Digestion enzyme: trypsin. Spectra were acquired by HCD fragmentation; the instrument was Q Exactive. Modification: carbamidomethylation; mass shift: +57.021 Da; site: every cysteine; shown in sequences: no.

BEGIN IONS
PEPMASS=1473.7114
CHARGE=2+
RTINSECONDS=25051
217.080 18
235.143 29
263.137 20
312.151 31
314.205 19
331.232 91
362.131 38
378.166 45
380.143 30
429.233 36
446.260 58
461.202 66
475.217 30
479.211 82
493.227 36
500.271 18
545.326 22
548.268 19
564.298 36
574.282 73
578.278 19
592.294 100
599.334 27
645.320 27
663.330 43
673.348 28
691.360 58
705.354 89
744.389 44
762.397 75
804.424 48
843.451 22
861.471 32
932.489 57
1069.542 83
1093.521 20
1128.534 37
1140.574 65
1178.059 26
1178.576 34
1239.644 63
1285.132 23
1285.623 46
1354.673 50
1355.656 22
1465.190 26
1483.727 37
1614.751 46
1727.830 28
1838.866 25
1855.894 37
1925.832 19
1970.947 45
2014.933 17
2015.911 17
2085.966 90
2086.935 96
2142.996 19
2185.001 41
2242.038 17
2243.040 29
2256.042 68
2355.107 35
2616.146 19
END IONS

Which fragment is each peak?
{"y3 +ALK": 331.232, "y4 +D": 446.260, "y5 +V": 545.326, "y6 +C": 705.354, "y7 +V": 804.424, "y8 +Q": 932.489, "y9 +H": 1069.542, "y10 +A": 1140.574, "y11 +V": 1239.644, "y12 +D": 1354.673, "y13 +E": 1483.727, "y14 +M": 1614.751, "y15 +L": 1727.830, "y16 +Q": 1855.894, "y17 +D": 1970.947, "y18 +D": 2085.966, "y19 +V": 2185.001, "y20 +A": 2256.042, "y20²⁺": 1128.534, "y21 +V": 2355.107, "y21²⁺": 1178.059, "y23²⁺ +TI": 1285.132, "b2 +VY": 263.137, "b3 +D": 378.166, "b4 +T": 479.211, "b5 +I": 592.294, "b6 +V": 691.360, "b7 +A": 762.397, "b8 +V": 861.471, "b18": 2014.933, "b19 +Q": 2142.996, "b20 +V": 2242.038, "b23 +CVD": 2616.146, "y3-NH3": 314.205, "y4-NH3": 429.233, "y16-NH3": 1838.866, "b4-H2O": 461.202, "b5-H2O": 574.282, "b6-H2O": 673.348, "b7-H2O": 744.389, "b8-H2O": 843.451, "a2": 235.143, "a5": 564.298, "p-NH3²⁺": 1465.190, "int(DT)": 217.080, "int(YDT-H2O)": 362.131, "int(YDT)": 380.143, "int(YDTI)": 493.227, "y23²⁺ iso1": 1285.623, "b20 iso1": 2243.040}

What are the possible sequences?
- VYDTIVAVDDQLMEDVAHQVCVDALK, very high

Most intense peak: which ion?
The peak at m/z 592.294 is b5: the first 5 residues (VYDTI), charge 1+.

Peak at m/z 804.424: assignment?
m/z 804.424 is assigned as y7, that is, the last 7 residues (VCVDALK), charge 1+.